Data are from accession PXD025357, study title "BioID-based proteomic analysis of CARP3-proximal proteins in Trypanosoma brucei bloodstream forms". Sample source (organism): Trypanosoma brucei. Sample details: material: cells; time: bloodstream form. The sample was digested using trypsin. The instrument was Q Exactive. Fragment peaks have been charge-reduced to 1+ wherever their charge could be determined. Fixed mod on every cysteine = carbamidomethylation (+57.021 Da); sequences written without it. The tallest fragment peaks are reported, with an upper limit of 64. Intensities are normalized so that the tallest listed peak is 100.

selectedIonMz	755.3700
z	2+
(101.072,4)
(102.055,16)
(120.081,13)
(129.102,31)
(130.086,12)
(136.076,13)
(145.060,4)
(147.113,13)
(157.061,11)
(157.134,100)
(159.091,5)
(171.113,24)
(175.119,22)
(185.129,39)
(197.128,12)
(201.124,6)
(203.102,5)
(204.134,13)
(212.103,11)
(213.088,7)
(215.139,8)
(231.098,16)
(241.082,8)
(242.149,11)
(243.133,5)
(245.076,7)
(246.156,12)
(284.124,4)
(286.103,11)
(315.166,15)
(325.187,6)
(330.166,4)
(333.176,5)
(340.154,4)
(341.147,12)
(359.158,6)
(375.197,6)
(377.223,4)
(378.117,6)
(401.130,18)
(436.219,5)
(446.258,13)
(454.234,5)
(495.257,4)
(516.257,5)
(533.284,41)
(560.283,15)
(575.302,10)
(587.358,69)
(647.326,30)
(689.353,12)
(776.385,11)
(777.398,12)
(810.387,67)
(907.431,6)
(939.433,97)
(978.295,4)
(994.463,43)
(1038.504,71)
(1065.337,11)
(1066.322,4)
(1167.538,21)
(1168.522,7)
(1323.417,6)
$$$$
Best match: LGATEVEYNPNFR (confident)
Formula: C67H100N18O22
Mass error: -0.3 ppm
Explained intensity: 41%
Backbone bonds with an ion: 9 of 12
Source protein: Dynein heavy chain, putative (Tb11.02.0760, Q386I6)
Residues: 3612-3624
Taxon: Trypanosoma brucei
Measured neutral mass: 1508.725 Da
Fragment ions: 175.119 (y(1)+) | 533.284 (y(4)+) | 647.326 (y(5)+) | 810.387 (y(6)+) | 939.433 (y(7)+) | 1038.504 (y(8)+) | 1167.538 (y(9)+) | 171.113 (b(2)+) | 242.149 (b(3)+) | 516.257 (y(4)-NH3+) | 325.187 (b(4)-H2O+) | 454.234 (b(5)-H2O+) | 330.166 (internal TEV) | 359.158 (internal GATE) | 102.055 (E immonium) | 120.081 (F immonium) | 136.076 (Y immonium)